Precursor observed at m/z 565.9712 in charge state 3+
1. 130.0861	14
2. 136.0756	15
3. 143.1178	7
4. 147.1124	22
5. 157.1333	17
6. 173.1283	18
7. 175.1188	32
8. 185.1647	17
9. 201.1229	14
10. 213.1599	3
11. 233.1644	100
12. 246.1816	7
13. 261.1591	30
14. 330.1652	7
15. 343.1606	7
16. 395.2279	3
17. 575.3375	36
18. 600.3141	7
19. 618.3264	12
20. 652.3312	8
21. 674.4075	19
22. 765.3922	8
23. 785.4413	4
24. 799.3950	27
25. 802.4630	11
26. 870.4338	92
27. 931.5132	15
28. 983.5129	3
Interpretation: KFPSGTFEQVSQ[+0.9840]LVK (fairly confident)
Modifications: deamidation on Q12 | Monoisotopic mass: 1694.8879 Da | Precursor error: +2.3 ppm | Intensity explained: 30% | From protein: Vitamin D-binding protein (GC, P02774) | Protein positions: 51-65 | Taxon: Homo sapiens
Matched peaks: 575.3375 (y5), 147.1124 (y1), 674.4075 (y6), 931.5132 (y8), 130.0861 (y1-NH3), 618.3264 (b6), 802.4630 (y7), 765.3922 (b7), 246.1816 (y2), 600.3141 (b6-H2O), 330.1652 (SQ[+0.9840]L internal), 343.1606 (PSGT internal), 785.4413 (y7-NH3)

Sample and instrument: The sample analysed here came from Homo sapiens. The sample: material: dental calculus; extract: demineralized, SP3 protein extraction. The proteins underwent trypsin digestion. Instrument for these spectra: Q Exactive.